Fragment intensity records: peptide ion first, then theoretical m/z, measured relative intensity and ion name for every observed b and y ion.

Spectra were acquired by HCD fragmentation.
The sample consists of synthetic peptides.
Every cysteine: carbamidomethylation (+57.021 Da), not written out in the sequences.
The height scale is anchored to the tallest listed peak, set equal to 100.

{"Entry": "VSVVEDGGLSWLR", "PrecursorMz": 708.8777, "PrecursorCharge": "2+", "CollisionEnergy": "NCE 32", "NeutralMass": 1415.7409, "ions": [
  {"mz": 175.119, "y": 18, "label": "y(1)"},
  {"mz": 187.108, "y": 30, "label": "b(2)"},
  {"mz": 286.176, "y": 24, "label": "b(3)"},
  {"mz": 288.203, "y": 12, "label": "y(2)"},
  {"mz": 385.245, "y": 5, "label": "b(4)"},
  {"mz": 474.282, "y": 9, "label": "y(3)"},
  {"mz": 561.314, "y": 14, "label": "y(4)"},
  {"mz": 566.293, "y": 2, "label": "y(10)^2"},
  {"mz": 674.398, "y": 4, "label": "y(5)"},
  {"mz": 731.420, "y": 9, "label": "y(6)"},
  {"mz": 788.441, "y": 61, "label": "y(7)"},
  {"mz": 903.468, "y": 50, "label": "y(8)"},
  {"mz": 1032.511, "y": 100, "label": "y(9)"},
  {"mz": 1131.579, "y": 72, "label": "y(10)"},
  {"mz": 1230.648, "y": 14, "label": "y(11)"},
  {"mz": 1317.680, "y": 10, "label": "y(12)"}
]}

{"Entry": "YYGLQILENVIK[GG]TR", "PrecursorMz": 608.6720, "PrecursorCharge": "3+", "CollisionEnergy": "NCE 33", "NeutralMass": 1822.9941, "ions": [
  {"mz": 175.119, "y": 8, "label": "y(1)"},
  {"mz": 276.167, "y": 15, "label": "y(2)"},
  {"mz": 316.198, "y": 8, "label": "y(4)^2"},
  {"mz": 327.134, "y": 14, "label": "b(2)"},
  {"mz": 384.155, "y": 19, "label": "b(3)"},
  {"mz": 497.239, "y": 4, "label": "b(4)"},
  {"mz": 518.305, "y": 57, "label": "y(3)"},
  {"mz": 625.298, "y": 16, "label": "b(5)"},
  {"mz": 631.389, "y": 100, "label": "y(4)"},
  {"mz": 664.388, "y": 3, "label": "y(10)^2"},
  {"mz": 730.457, "y": 19, "label": "y(5)"},
  {"mz": 738.382, "y": 21, "label": "b(6)"},
  {"mz": 749.441, "y": 3, "label": "y(12)^2"},
  {"mz": 844.500, "y": 42, "label": "y(6)"},
  {"mz": 851.466, "y": 6, "label": "b(7)"},
  {"mz": 973.543, "y": 57, "label": "y(7)"},
  {"mz": 980.509, "y": 6, "label": "b(8)"},
  {"mz": 1086.627, "y": 40, "label": "y(8)"},
  {"mz": 1094.552, "y": 6, "label": "b(9)"},
  {"mz": 1193.620, "y": 2, "label": "b(10)"},
  {"mz": 1199.711, "y": 14, "label": "y(9)"}
]}

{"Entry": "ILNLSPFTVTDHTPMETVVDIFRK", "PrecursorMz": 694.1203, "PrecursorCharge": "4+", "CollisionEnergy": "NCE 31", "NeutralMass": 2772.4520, "ions": [
  {"mz": 147.113, "y": 6, "label": "y(1)"},
  {"mz": 227.175, "y": 85, "label": "b(2)"},
  {"mz": 282.187, "y": 6, "label": "y(4)^2"},
  {"mz": 303.214, "y": 4, "label": "y(2)"},
  {"mz": 339.700, "y": 4, "label": "y(5)^2"},
  {"mz": 341.218, "y": 71, "label": "b(3)"},
  {"mz": 389.235, "y": 16, "label": "y(6)^2"},
  {"mz": 413.225, "y": 2, "label": "y(10)^3"},
  {"mz": 438.769, "y": 8, "label": "y(7)^2"},
  {"mz": 450.282, "y": 12, "label": "y(3)"},
  {"mz": 454.302, "y": 9, "label": "b(4)"},
  {"mz": 489.293, "y": 8, "label": "y(8)^2"},
  {"mz": 541.334, "y": 6, "label": "b(5)"},
  {"mz": 553.814, "y": 4, "label": "y(9)^2"},
  {"mz": 563.366, "y": 39, "label": "y(4)"},
  {"mz": 619.334, "y": 10, "label": "y(10)^2"},
  {"mz": 663.675, "y": 5, "label": "y(17)^3"},
  {"mz": 667.860, "y": 26, "label": "y(11)^2"},
  {"mz": 678.393, "y": 54, "label": "y(5)"},
  {"mz": 712.698, "y": 5, "label": "y(18)^3"},
  {"mz": 718.384, "y": 8, "label": "y(12)^2"},
  {"mz": 745.049, "y": 69, "label": "y(19)^3"},
  {"mz": 774.060, "y": 34, "label": "y(20)^3"},
  {"mz": 777.462, "y": 73, "label": "y(6)"},
  {"mz": 786.914, "y": 11, "label": "y(13)^2"},
  {"mz": 811.754, "y": 6, "label": "y(21)^3"},
  {"mz": 844.427, "y": 10, "label": "y(14)^2"},
  {"mz": 876.530, "y": 18, "label": "y(7)"},
  {"mz": 887.463, "y": 2, "label": "y(23)^3"},
  {"mz": 894.951, "y": 26, "label": "y(15)^2"},
  {"mz": 944.485, "y": 16, "label": "y(16)^2"},
  {"mz": 977.578, "y": 19, "label": "y(8)"},
  {"mz": 995.009, "y": 35, "label": "y(17)^2"},
  {"mz": 1068.543, "y": 21, "label": "y(18)^2"},
  {"mz": 1106.620, "y": 11, "label": "y(9)"},
  {"mz": 1117.070, "y": 100, "label": "y(19)^2"},
  {"mz": 1160.586, "y": 51, "label": "y(20)^2"},
  {"mz": 1162.596, "y": 4, "label": "b(21)^2"},
  {"mz": 1334.714, "y": 39, "label": "y(11)"},
  {"mz": 1435.761, "y": 8, "label": "y(12)"},
  {"mz": 1572.820, "y": 4, "label": "y(13)"}
]}

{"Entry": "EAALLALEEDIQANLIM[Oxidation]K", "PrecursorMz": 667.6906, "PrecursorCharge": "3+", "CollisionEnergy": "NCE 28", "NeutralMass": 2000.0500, "ions": [
  {"mz": 147.113, "y": 53, "label": "y(1)"},
  {"mz": 201.087, "y": 16, "label": "b(2)"},
  {"mz": 272.124, "y": 32, "label": "b(3)"},
  {"mz": 294.148, "y": 53, "label": "y(2)"},
  {"mz": 385.208, "y": 32, "label": "b(4)"},
  {"mz": 407.232, "y": 32, "label": "y(3)"},
  {"mz": 417.231, "y": 5, "label": "y(7)^2"},
  {"mz": 498.292, "y": 21, "label": "b(5)"},
  {"mz": 520.316, "y": 21, "label": "y(4)"},
  {"mz": 569.329, "y": 63, "label": "b(6)"},
  {"mz": 634.359, "y": 42, "label": "y(5)"},
  {"mz": 682.413, "y": 26, "label": "b(7)"},
  {"mz": 705.396, "y": 100, "label": "y(6)"},
  {"mz": 811.456, "y": 16, "label": "b(8)"},
  {"mz": 833.455, "y": 89, "label": "y(7)"},
  {"mz": 900.992, "y": 11, "label": "y(16)^2"},
  {"mz": 946.539, "y": 16, "label": "y(8)"},
  {"mz": 1055.526, "y": 32, "label": "b(10)"},
  {"mz": 1061.566, "y": 26, "label": "y(9)"},
  {"mz": 1190.609, "y": 16, "label": "y(10)"}
]}

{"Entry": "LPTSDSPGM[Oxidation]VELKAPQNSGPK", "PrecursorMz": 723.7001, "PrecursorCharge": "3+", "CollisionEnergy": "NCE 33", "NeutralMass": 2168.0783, "ions": [
  {"mz": 147.113, "y": 5, "label": "y(1)"},
  {"mz": 211.144, "y": 18, "label": "b(2)"},
  {"mz": 244.166, "y": 12, "label": "y(2)"},
  {"mz": 301.187, "y": 12, "label": "y(3)"},
  {"mz": 312.192, "y": 4, "label": "b(3)"},
  {"mz": 364.190, "y": 6, "label": "y(7)^2"},
  {"mz": 388.219, "y": 9, "label": "y(4)"},
  {"mz": 399.709, "y": 1, "label": "y(8)^2"},
  {"mz": 463.756, "y": 6, "label": "y(9)^2"},
  {"mz": 502.262, "y": 12, "label": "y(5)"},
  {"mz": 514.251, "y": 5, "label": "b(5)"},
  {"mz": 520.298, "y": 6, "label": "y(10)^2"},
  {"mz": 584.820, "y": 2, "label": "y(11)^2"},
  {"mz": 601.283, "y": 5, "label": "b(6)"},
  {"mz": 630.321, "y": 5, "label": "y(6)"},
  {"mz": 634.354, "y": 3, "label": "y(12)^2"},
  {"mz": 686.345, "y": 20, "label": "b(13)^2"},
  {"mz": 698.336, "y": 1, "label": "b(7)"},
  {"mz": 707.872, "y": 3, "label": "y(13)^2"},
  {"mz": 727.373, "y": 100, "label": "y(7)"},
  {"mz": 736.382, "y": 5, "label": "y(14)^2"},
  {"mz": 755.357, "y": 9, "label": "b(8)"},
  {"mz": 784.909, "y": 41, "label": "y(15)^2"},
  {"mz": 798.410, "y": 69, "label": "y(8)"},
  {"mz": 828.425, "y": 23, "label": "y(16)^2"},
  {"mz": 885.938, "y": 11, "label": "y(17)^2"},
  {"mz": 902.392, "y": 6, "label": "b(9)"},
  {"mz": 926.505, "y": 33, "label": "y(9)"},
  {"mz": 929.454, "y": 28, "label": "y(18)^2"},
  {"mz": 979.978, "y": 24, "label": "y(19)^2"},
  {"mz": 1001.461, "y": 2, "label": "b(10)"},
  {"mz": 1028.504, "y": 5, "label": "y(20)^2"},
  {"mz": 1039.589, "y": 21, "label": "y(10)"},
  {"mz": 1130.503, "y": 5, "label": "b(11)"},
  {"mz": 1168.632, "y": 20, "label": "y(11)"},
  {"mz": 1243.588, "y": 2, "label": "b(12)"},
  {"mz": 1267.700, "y": 9, "label": "y(12)"},
  {"mz": 1568.810, "y": 2, "label": "y(15)"}
]}

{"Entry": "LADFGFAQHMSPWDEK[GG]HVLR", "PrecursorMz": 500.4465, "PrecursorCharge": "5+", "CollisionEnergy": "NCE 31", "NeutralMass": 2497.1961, "ions": [
  {"mz": 175.119, "y": 22, "label": "y(1)"},
  {"mz": 185.128, "y": 31, "label": "b(2)"},
  {"mz": 262.669, "y": 8, "label": "y(4)^2"},
  {"mz": 288.203, "y": 18, "label": "y(2)"},
  {"mz": 300.155, "y": 17, "label": "b(3)"},
  {"mz": 383.738, "y": 16, "label": "y(5)^2"},
  {"mz": 387.271, "y": 19, "label": "y(3)"},
  {"mz": 431.895, "y": 8, "label": "y(9)^3"},
  {"mz": 447.224, "y": 3, "label": "b(4)"},
  {"mz": 448.259, "y": 13, "label": "y(6)^2"},
  {"mz": 494.238, "y": 3, "label": "b(9)^2"},
  {"mz": 504.245, "y": 10, "label": "b(5)"},
  {"mz": 505.773, "y": 48, "label": "y(7)^2"},
  {"mz": 524.330, "y": 36, "label": "y(4)"},
  {"mz": 550.272, "y": 22, "label": "y(12)^3"},
  {"mz": 592.958, "y": 3, "label": "y(13)^3"},
  {"mz": 598.812, "y": 15, "label": "y(8)^2"},
  {"mz": 603.274, "y": 4, "label": "b(11)^2"},
  {"mz": 616.637, "y": 37, "label": "y(14)^3"},
  {"mz": 647.339, "y": 58, "label": "y(9)^2"},
  {"mz": 665.660, "y": 35, "label": "y(15)^3"},
  {"mz": 684.667, "y": 100, "label": "y(16)^3"},
  {"mz": 690.855, "y": 30, "label": "y(10)^2"},
  {"mz": 733.690, "y": 21, "label": "y(17)^3"},
  {"mz": 756.375, "y": 25, "label": "y(11)^2"},
  {"mz": 772.032, "y": 6, "label": "y(18)^3"},
  {"mz": 824.904, "y": 28, "label": "y(12)^2"},
  {"mz": 888.934, "y": 6, "label": "y(13)^2"},
  {"mz": 895.511, "y": 9, "label": "y(6)"},
  {"mz": 924.452, "y": 11, "label": "y(14)^2"},
  {"mz": 1010.538, "y": 11, "label": "y(7)"},
  {"mz": 1026.497, "y": 3, "label": "y(16)^2"},
  {"mz": 1196.617, "y": 4, "label": "y(8)"},
  {"mz": 1293.670, "y": 3, "label": "y(9)"}
]}

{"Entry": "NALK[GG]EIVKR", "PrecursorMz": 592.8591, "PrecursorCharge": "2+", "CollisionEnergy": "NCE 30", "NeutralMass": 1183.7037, "ions": [
  {"mz": 175.119, "y": 38, "label": "y(1)"},
  {"mz": 186.087, "y": 37, "label": "b(2)"},
  {"mz": 299.171, "y": 33, "label": "b(3)"},
  {"mz": 303.214, "y": 22, "label": "y(2)"},
  {"mz": 402.282, "y": 24, "label": "y(3)"},
  {"mz": 443.777, "y": 25, "label": "y(6)^2"},
  {"mz": 500.319, "y": 100, "label": "y(7)^2"},
  {"mz": 515.366, "y": 25, "label": "y(4)"},
  {"mz": 535.838, "y": 79, "label": "y(8)^2"},
  {"mz": 644.409, "y": 61, "label": "y(5)"},
  {"mz": 886.547, "y": 87, "label": "y(6)"},
  {"mz": 999.631, "y": 44, "label": "y(7)"}
]}

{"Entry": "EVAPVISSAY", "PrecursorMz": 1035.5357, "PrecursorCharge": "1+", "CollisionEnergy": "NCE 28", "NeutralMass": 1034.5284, "ions": [
  {"mz": 182.081, "y": 3, "label": "y(1)"},
  {"mz": 229.118, "y": 7, "label": "b(2)"},
  {"mz": 253.118, "y": 4, "label": "y(2)"},
  {"mz": 300.155, "y": 21, "label": "b(3)"},
  {"mz": 340.150, "y": 6, "label": "y(3)"},
  {"mz": 427.182, "y": 8, "label": "y(4)"},
  {"mz": 496.277, "y": 79, "label": "b(5)"},
  {"mz": 540.266, "y": 28, "label": "y(5)"},
  {"mz": 609.361, "y": 72, "label": "b(6)"},
  {"mz": 696.393, "y": 22, "label": "b(7)"},
  {"mz": 736.388, "y": 100, "label": "y(7)"},
  {"mz": 783.425, "y": 13, "label": "b(8)"},
  {"mz": 807.425, "y": 27, "label": "y(8)"},
  {"mz": 854.462, "y": 14, "label": "b(9)"}
]}

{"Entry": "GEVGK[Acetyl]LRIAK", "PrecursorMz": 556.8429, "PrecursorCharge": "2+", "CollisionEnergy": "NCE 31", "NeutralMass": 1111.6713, "ions": [
  {"mz": 147.113, "y": 18, "label": "y(1)"},
  {"mz": 187.071, "y": 53, "label": "b(2)"},
  {"mz": 218.150, "y": 13, "label": "y(2)"},
  {"mz": 286.140, "y": 9, "label": "b(3)"},
  {"mz": 331.234, "y": 6, "label": "y(3)"},
  {"mz": 343.161, "y": 3, "label": "b(4)"},
  {"mz": 385.766, "y": 5, "label": "y(6)^2"},
  {"mz": 391.730, "y": 5, "label": "b(7)^2"},
  {"mz": 414.277, "y": 30, "label": "y(7)^2"},
  {"mz": 448.272, "y": 1, "label": "b(8)^2"},
  {"mz": 463.811, "y": 90, "label": "y(8)^2"},
  {"mz": 483.790, "y": 3, "label": "b(9)^2"},
  {"mz": 487.335, "y": 15, "label": "y(4)"},
  {"mz": 513.267, "y": 4, "label": "b(5)"},
  {"mz": 528.332, "y": 7, "label": "y(9)^2"},
  {"mz": 600.419, "y": 31, "label": "y(5)"},
  {"mz": 626.351, "y": 1, "label": "b(6)"},
  {"mz": 770.525, "y": 13, "label": "y(6)"},
  {"mz": 782.452, "y": 10, "label": "b(7)"},
  {"mz": 827.546, "y": 100, "label": "y(7)"},
  {"mz": 895.536, "y": 8, "label": "b(8)"},
  {"mz": 926.615, "y": 32, "label": "y(8)"},
  {"mz": 966.573, "y": 18, "label": "b(9)"}
]}

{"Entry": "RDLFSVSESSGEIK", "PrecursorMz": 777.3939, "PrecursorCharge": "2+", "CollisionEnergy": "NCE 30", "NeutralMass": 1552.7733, "ions": [
  {"mz": 147.113, "y": 36, "label": "y(1)"},
  {"mz": 260.197, "y": 49, "label": "y(2)"},
  {"mz": 272.135, "y": 8, "label": "b(2)"},
  {"mz": 385.219, "y": 3, "label": "b(3)"},
  {"mz": 389.239, "y": 2, "label": "y(3)"},
  {"mz": 446.261, "y": 8, "label": "y(4)"},
  {"mz": 467.735, "y": 2, "label": "b(8)^2"},
  {"mz": 468.238, "y": 1, "label": "y(9)^2"},
  {"mz": 511.251, "y": 3, "label": "b(9)^2"},
  {"mz": 532.288, "y": 8, "label": "b(4)"},
  {"mz": 533.293, "y": 9, "label": "y(5)"},
  {"mz": 619.320, "y": 8, "label": "b(5)"},
  {"mz": 620.325, "y": 13, "label": "y(6)"},
  {"mz": 647.799, "y": 4, "label": "b(12)^2"},
  {"mz": 704.341, "y": 2, "label": "b(13)^2"},
  {"mz": 718.388, "y": 23, "label": "b(6)"},
  {"mz": 749.368, "y": 4, "label": "y(7)"},
  {"mz": 805.420, "y": 8, "label": "b(7)"},
  {"mz": 836.400, "y": 11, "label": "y(8)"},
  {"mz": 934.463, "y": 20, "label": "b(8)"},
  {"mz": 935.468, "y": 12, "label": "y(9)"},
  {"mz": 1021.495, "y": 12, "label": "b(9)"},
  {"mz": 1022.500, "y": 8, "label": "y(10)"},
  {"mz": 1108.527, "y": 9, "label": "b(10)"},
  {"mz": 1165.548, "y": 17, "label": "b(11)"},
  {"mz": 1169.568, "y": 3, "label": "y(11)"},
  {"mz": 1282.652, "y": 5, "label": "y(12)"},
  {"mz": 1294.591, "y": 100, "label": "b(12)"},
  {"mz": 1397.679, "y": 2, "label": "y(13)"},
  {"mz": 1407.675, "y": 23, "label": "b(13)"}
]}

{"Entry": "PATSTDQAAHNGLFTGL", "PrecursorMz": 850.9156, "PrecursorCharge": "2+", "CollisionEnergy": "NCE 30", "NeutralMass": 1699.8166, "ions": [
  {"mz": 132.102, "y": 11, "label": "y(1)"},
  {"mz": 169.097, "y": 84, "label": "b(2)"},
  {"mz": 189.123, "y": 17, "label": "y(2)"},
  {"mz": 270.145, "y": 63, "label": "b(3)"},
  {"mz": 290.171, "y": 47, "label": "y(3)"},
  {"mz": 357.177, "y": 21, "label": "b(4)"},
  {"mz": 437.239, "y": 38, "label": "y(4)"},
  {"mz": 547.747, "y": 16, "label": "b(11)^2"},
  {"mz": 573.251, "y": 43, "label": "b(6)"},
  {"mz": 576.257, "y": 73, "label": "b(12)^2"},
  {"mz": 632.799, "y": 100, "label": "b(13)^2"},
  {"mz": 706.334, "y": 58, "label": "b(14)^2"},
  {"mz": 756.857, "y": 42, "label": "b(15)^2"},
  {"mz": 785.368, "y": 32, "label": "b(16)^2"},
  {"mz": 858.447, "y": 44, "label": "y(8)"},
  {"mz": 929.484, "y": 26, "label": "y(9)"},
  {"mz": 1000.521, "y": 31, "label": "y(10)"},
  {"mz": 1094.486, "y": 18, "label": "b(11)"},
  {"mz": 1128.580, "y": 22, "label": "y(11)"},
  {"mz": 1151.508, "y": 15, "label": "b(12)"},
  {"mz": 1243.607, "y": 53, "label": "y(12)"},
  {"mz": 1264.592, "y": 66, "label": "b(13)"},
  {"mz": 1344.654, "y": 23, "label": "y(13)"},
  {"mz": 1411.660, "y": 36, "label": "b(14)"},
  {"mz": 1431.686, "y": 24, "label": "y(14)"},
  {"mz": 1532.734, "y": 26, "label": "y(15)"}
]}

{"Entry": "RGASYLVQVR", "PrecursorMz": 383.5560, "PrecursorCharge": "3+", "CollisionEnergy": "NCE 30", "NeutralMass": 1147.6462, "ions": [
  {"mz": 175.119, "y": 25, "label": "y(1)"},
  {"mz": 251.161, "y": 2, "label": "y(4)^2"},
  {"mz": 274.187, "y": 40, "label": "y(2)"},
  {"mz": 285.167, "y": 4, "label": "b(3)"},
  {"mz": 372.199, "y": 39, "label": "b(4)"},
  {"mz": 402.246, "y": 76, "label": "y(3)"},
  {"mz": 501.314, "y": 100, "label": "y(4)"},
  {"mz": 535.262, "y": 96, "label": "b(5)"},
  {"mz": 614.398, "y": 21, "label": "y(5)"},
  {"mz": 648.346, "y": 39, "label": "b(6)"},
  {"mz": 747.415, "y": 2, "label": "b(7)"}
]}

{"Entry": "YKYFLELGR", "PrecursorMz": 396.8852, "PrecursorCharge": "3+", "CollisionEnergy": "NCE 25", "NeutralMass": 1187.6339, "ions": [
  {"mz": 173.116, "y": 7, "label": "y(3)^2"},
  {"mz": 175.119, "y": 11, "label": "y(1)"},
  {"mz": 232.140, "y": 52, "label": "y(2)"},
  {"mz": 292.166, "y": 7, "label": "b(2)"},
  {"mz": 294.179, "y": 2, "label": "y(5)^2"},
  {"mz": 345.224, "y": 100, "label": "y(3)"},
  {"mz": 358.194, "y": 2, "label": "b(5)^2"},
  {"mz": 422.716, "y": 2, "label": "b(6)^2"},
  {"mz": 455.229, "y": 5, "label": "b(3)"},
  {"mz": 474.267, "y": 95, "label": "y(4)"},
  {"mz": 513.293, "y": 11, "label": "y(8)^2"},
  {"mz": 587.351, "y": 13, "label": "y(5)"},
  {"mz": 602.297, "y": 24, "label": "b(4)"},
  {"mz": 715.381, "y": 9, "label": "b(5)"},
  {"mz": 734.420, "y": 5, "label": "y(6)"},
  {"mz": 844.424, "y": 7, "label": "b(6)"},
  {"mz": 897.483, "y": 3, "label": "y(7)"}
]}